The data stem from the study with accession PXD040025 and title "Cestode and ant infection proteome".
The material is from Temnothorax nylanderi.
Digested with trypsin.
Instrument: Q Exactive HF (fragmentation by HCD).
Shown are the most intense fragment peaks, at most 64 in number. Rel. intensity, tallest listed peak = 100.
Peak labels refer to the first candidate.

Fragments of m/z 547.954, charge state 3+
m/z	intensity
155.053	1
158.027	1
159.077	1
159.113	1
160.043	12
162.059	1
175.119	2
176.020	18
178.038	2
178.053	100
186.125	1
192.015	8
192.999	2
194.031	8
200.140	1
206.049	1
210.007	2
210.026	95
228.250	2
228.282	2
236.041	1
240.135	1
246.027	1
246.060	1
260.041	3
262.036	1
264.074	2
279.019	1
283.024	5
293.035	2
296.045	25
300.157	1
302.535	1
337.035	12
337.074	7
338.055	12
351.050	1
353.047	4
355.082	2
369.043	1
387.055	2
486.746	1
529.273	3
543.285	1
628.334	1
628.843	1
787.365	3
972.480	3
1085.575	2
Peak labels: 159.08 b2 | 175.12 y1 | 240.14 b3-H2O | 486.75 y7++ | 529.27 y4 | 543.29 y8++ | 628.33 y10++ | 787.37 y6 | 972.48 y7 | 1085.58 y8
Best hit: ASVEAVIK(+57.02)EEPQER, probability 0.30; or none of these, probability 0.70
Precursor neutral mass: 1640.840 Da